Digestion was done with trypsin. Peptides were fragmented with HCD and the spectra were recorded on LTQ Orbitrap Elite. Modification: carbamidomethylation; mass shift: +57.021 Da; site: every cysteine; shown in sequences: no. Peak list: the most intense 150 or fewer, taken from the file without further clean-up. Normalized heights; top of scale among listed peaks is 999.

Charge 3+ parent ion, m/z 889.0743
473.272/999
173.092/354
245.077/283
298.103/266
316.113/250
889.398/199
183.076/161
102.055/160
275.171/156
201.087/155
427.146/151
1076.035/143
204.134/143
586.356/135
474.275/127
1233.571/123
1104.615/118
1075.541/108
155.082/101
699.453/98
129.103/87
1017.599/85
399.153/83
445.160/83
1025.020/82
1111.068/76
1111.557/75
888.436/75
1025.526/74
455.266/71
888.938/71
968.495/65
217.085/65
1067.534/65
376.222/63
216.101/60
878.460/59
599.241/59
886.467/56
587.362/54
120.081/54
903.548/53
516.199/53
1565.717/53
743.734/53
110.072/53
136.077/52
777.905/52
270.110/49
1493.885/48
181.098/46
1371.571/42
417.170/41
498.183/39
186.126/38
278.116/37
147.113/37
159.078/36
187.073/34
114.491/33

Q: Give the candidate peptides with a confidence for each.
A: EADEATNYNSHNSQSNGFLLPTAGK
Conf.: 0.99
Close rivals: none

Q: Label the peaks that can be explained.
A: y1+ 147.113, y2+ 204.134, y3+ 275.171, y4+ 376.222, y5+ 473.272, y6+ 586.356, y7+ 699.453, y9+ 903.548, y11+ 1104.615, b2+ 201.087, b3+ 316.113, b4+ 445.160, b5+ 516.199, y1-H2O+ 129.103, y5-H2O+ 455.266, b2-H2O+ 183.076, b3-H2O+ 298.103, b4-H2O+ 427.146, b5-H2O+ 498.183, b6-H2O+ 599.241, a1+ 102.055, a2+ 173.092, internal-AD-CO 159.078, internal-AD 187.073, internal-DE 245.077, internal-NY 278.116, internal-NSQS 417.170, imm H 110.072, imm F 120.081, imm Y 136.077, y5+ isotope 474.275, y6+ isotope 587.362